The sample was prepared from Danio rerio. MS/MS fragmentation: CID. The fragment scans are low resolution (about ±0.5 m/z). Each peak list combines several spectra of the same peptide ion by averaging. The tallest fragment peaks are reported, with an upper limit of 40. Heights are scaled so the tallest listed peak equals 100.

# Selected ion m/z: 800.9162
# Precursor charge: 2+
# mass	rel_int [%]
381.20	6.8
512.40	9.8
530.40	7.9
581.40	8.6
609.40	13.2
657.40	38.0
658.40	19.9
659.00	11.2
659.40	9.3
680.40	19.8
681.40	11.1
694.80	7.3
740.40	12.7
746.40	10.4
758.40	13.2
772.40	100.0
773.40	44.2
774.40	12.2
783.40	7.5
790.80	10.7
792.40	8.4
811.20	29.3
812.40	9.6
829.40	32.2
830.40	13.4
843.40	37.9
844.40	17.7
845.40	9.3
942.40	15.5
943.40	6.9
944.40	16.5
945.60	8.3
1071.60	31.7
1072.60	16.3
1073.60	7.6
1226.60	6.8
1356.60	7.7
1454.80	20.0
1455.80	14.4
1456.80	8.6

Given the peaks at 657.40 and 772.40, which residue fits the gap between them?
Difference 115.00, in line with aspartate (D) (residue mass 115.03).

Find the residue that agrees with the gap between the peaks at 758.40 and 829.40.
Gap of 71.00 observed, consistent with residue mass 71.04 for alanine (A).

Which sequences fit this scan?
IVMSVEVADPNAEVK 0.99

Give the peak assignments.
657.40 y6
772.40 y7
843.40 y8
942.40 y9
1071.60 y10
694.80 y13^2
530.40 b5
758.40 b7
829.40 b8
944.40 b9
1226.60 b12
1454.80 b14
512.40 b5-18
740.40 b7-18
658.40 y6 M+1
773.40 y7 M+1
830.40 b8 M+1
844.40 y8 M+1
943.40 y9 M+1
945.60 b9 M+1
1072.60 y10 M+1
1455.80 b14 M+1

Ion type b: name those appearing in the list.
b5, b7, b8, b9, b12 and b14.